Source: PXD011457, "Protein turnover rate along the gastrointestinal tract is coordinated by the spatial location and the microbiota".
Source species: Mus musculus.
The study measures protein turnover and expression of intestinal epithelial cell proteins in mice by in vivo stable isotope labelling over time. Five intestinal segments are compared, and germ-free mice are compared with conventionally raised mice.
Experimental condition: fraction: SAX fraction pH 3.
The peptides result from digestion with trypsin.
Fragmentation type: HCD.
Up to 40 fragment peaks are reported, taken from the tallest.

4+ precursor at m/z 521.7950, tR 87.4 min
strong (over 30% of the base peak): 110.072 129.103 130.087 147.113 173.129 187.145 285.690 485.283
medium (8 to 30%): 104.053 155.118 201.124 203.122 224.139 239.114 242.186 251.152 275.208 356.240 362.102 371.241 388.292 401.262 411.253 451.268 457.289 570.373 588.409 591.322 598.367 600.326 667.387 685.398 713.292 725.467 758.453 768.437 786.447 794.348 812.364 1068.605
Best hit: TLRNLSTVMDDIHTVLKK (confident)
Mods: none
Molecular formula: C90H158N26O28S
Mass error: +2.4 ppm
Share of listed intensity explained: 83%
Cleavages seen: 12 of 17
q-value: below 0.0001
Protein match: Cell division cycle and apoptosis regulator protein 1 (Ccar1, Q8CH18)
Location: 1110-1127
Protein's organism: Mus musculus
Measured neutral mass: 2083.151 Da
Order not fixed by the main ion series: T1-R3, D10-I12, T14-V15
Fragment assignments: 129.10 is y(1)-H2O, 173.13 is int(LS-CO), 110.07 is H immonium, 485.28 is b(4), 147.11 is y(1), 130.09 is y(1)-NH3, 187.15 is a(2), 598.37 is b(5), 104.05 is M immonium, 362.10 is int(MDD), 588.41 is y(5), 725.47 is y(6), 201.12 is int(LS), 600.33 is y(10)²⁺, 768.44 is b(7)-H2O, 570.37 is a(5), 786.45 is b(7), 275.21 is y(2), 242.19 is int(LK), 667.39 is b(6)-H2O, 685.40 is b(6), 1068.61 is y(9), 758.45 is a(7), 451.27 is int(IHTV), 251.15 is int(IH), 371.24 is b(3), 457.29 is a(4), 388.29 is y(3), 239.11 is int(HT), 591.32 is y(10)-H2O²⁺